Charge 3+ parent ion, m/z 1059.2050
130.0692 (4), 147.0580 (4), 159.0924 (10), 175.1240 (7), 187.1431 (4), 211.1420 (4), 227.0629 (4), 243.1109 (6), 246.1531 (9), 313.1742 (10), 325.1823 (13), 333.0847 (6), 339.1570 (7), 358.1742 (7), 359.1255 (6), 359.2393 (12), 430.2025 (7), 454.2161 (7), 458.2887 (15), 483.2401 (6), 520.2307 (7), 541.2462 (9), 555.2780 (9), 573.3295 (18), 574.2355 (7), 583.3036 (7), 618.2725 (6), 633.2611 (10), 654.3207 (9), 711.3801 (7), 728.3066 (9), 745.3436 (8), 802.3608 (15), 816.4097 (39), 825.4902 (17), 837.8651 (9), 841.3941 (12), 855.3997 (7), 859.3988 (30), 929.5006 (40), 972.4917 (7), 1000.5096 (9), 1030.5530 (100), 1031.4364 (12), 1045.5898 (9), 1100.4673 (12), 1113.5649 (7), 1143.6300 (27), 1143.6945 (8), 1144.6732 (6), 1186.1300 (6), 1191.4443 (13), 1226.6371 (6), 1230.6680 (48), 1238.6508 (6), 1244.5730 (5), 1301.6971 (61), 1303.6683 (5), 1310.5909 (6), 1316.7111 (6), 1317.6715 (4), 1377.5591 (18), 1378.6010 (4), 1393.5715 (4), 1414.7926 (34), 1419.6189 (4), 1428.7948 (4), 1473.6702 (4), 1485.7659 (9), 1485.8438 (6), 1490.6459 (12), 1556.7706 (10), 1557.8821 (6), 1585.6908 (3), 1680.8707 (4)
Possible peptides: {"TDIC[+57.0215]QGSLGDC[+57.0215]WLLAAIASLTLNEDVLAR": "90%"}
PTMs: carbamidomethylation on C4 and carbamidomethylation on C11
Elemental formula: C136H223N37O46S2
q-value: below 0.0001
Protein match: calpain-2 (V5V1L2)
Stretches of unproven order: T1-W12, L13-A15, N23-E24, D25-V26, A28-R29
Ions assigned: 246.1531 = y2+; 359.2393 = y3+; 573.3295 = y5+; 816.4097 = y7+; 929.5006 = y8+; 1030.5530 = y9+; 1143.6300 = y10+; 1230.6680 = y11+; 1301.6971 = y12+; 1414.7926 = y13+; 1485.8438 = y14+; 1393.5715 = b12+; 1113.5649 = y20-H2O++; 333.0847 = int GDC[+57.0215]; 159.0924 = immonium W

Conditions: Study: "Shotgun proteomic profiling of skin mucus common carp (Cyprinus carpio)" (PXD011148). Sample from Cyprinus carpio. Conditions of this sample: material: skin mucus; treatment: non-exposed control; group: non-exposed control. The digest was prepared with trypsin. Spectra from TripleTOF 5600.